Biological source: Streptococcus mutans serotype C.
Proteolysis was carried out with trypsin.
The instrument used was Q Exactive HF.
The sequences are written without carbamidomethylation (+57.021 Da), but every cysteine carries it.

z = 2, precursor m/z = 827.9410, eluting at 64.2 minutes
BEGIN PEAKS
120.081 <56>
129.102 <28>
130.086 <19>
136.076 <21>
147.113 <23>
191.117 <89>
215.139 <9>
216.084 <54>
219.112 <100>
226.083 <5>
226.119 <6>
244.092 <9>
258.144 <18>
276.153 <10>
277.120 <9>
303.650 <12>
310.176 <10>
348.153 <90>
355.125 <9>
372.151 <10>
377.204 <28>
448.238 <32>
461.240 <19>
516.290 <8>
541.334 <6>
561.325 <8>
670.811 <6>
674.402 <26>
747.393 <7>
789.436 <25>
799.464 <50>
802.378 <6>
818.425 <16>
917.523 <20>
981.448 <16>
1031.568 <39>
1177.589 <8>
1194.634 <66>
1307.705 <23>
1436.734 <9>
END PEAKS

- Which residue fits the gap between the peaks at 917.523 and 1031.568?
  Delta = 114.045; match: asparagine (N) (residue mass 114.043).

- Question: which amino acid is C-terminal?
  The residue is lysine (K).

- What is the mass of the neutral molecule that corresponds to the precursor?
  Multiplying (m/z − 1.00728) by 2 gives a neutral mass of 1653.867 Da.

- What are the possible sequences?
  AFEIYNKDLLATEK
ID confidence: 99%
Runners-up: none

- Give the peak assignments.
  147.113 [y1]; 276.153 [y2]; 377.204 [y3]; 448.238 [y4]; 561.325 [y5]; 674.402 [y6]; 789.436 [y7]; 917.523 [y8]; 1031.568 [y9]; 516.290 [y9^2]; 1194.634 [y10]; 1307.705 [y11]; 219.112 [b2]; 348.153 [b3]; 461.240 [b4]; 129.102 [y1-18]; 130.086 [y1-17]; 258.144 [y2-18]; 1177.589 [y10-17]; 191.117 [a2]; 277.120 [internal FE]; 120.081 [imm F]; 136.076 [imm Y]

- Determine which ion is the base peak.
  m/z 219.112 is due to b2, that is, the first 2 residues (AF), charge 1+.

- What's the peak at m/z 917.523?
  Peak m/z 917.523 -> y8: the last 8 residues (KDLLATEK), charge 1+.

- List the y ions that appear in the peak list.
  y1, y2, y3, y4, y5, y6, y7, y8, y9, y10 and y11.

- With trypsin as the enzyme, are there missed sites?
  1 left uncut: after K7.